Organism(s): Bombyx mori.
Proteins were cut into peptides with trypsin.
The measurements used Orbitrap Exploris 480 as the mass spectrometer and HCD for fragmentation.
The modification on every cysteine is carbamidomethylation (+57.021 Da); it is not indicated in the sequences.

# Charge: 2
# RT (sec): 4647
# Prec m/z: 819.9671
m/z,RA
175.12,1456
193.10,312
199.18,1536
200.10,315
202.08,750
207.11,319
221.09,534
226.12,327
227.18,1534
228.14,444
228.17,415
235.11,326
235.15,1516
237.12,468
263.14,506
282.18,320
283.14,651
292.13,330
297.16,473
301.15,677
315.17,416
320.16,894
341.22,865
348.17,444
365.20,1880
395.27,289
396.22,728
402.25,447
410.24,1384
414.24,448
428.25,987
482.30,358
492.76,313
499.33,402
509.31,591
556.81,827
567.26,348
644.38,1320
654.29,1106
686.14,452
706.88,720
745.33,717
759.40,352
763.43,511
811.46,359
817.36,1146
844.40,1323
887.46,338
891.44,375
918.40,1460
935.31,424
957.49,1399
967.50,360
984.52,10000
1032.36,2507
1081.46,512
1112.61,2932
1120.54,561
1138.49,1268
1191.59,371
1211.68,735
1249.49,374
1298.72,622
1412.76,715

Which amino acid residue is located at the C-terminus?
Arginine, written R.

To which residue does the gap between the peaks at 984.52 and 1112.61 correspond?
A difference of 128.09 is observed; it matches lysine (K), residue mass 128.09.

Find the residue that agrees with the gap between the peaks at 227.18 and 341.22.
Measured gap 114.04 versus residue mass 114.04: a match to asparagine (N).

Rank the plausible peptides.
{"ILNSVKPQDLENLR": "99%"}

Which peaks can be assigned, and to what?
175.12: y1
402.25: y3
644.38: y5
759.40: y6
887.46: y7
984.52: y8
492.76: y8 2+
1112.61: y9
556.81: y9 2+
1211.68: y10
1298.72: y11
1412.76: y12
706.88: y12 2+
763.43: y13 2+
227.18: b2
341.22: b3
428.25: b4
967.50: y8-NH3
410.24: b4-H2O
509.31: b5-H2O
199.18: a2
811.46: precursor-NH3 2+
202.08: NS internal
226.12: PQ internal
228.14: LN internal
228.17: VK internal
283.14: NSV-H2O internal
297.16: LNS-H2O internal
301.15: NSV internal
315.17: LNS internal
414.24: LNSV internal

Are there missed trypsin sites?
Zero.

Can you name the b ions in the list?
b2, b3 and b4.

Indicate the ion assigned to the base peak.
Ion y8 is the peak at m/z 984.52: the last 8 residues (PQDLENLR), charge 1+.

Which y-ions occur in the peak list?
y1, y3, y5, y6, y7, y8, y9, y10, y11, y12 and y13.